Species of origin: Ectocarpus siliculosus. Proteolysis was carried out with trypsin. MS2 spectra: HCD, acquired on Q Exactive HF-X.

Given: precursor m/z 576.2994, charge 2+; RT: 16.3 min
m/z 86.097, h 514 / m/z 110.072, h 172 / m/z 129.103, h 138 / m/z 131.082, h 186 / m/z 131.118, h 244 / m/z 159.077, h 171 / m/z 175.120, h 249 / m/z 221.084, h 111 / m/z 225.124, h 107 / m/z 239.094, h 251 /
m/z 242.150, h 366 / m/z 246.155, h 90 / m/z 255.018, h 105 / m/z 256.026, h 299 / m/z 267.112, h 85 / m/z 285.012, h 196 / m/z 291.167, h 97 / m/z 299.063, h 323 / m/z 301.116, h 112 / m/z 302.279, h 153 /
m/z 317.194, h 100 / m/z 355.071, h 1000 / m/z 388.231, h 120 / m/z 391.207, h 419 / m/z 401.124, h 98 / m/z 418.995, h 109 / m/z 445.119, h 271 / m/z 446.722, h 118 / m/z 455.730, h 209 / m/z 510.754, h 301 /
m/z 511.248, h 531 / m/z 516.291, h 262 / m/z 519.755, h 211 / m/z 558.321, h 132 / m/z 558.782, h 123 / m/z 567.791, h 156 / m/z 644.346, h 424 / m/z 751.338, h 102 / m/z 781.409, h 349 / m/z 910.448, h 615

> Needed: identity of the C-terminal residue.
Arginine (R).

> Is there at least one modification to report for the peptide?
Negative.

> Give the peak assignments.
175.120 y_1, 246.155 y_2, 317.194 y_3, 388.231 y_4, 516.291 y_5, 644.346 y_6, 781.409 y_7, 391.207 y_7(2+), 910.448 y_8, 455.730 y_8(2+), 519.755 y_9(2+), 242.150 b_2, 446.722 y_8-H2O(2+), 510.754 y_9-H2O(2+), 511.248 y_9-NH3(2+), 225.124 b_2-NH3, 567.791 precursor-NH3(2+), 86.097 Imm-L/I, 110.072 Imm-H

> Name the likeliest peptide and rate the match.
IQEHQQAAAR (0.99)

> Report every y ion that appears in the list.
y1, y2, y3, y4, y5, y6, y7, y8 and y9.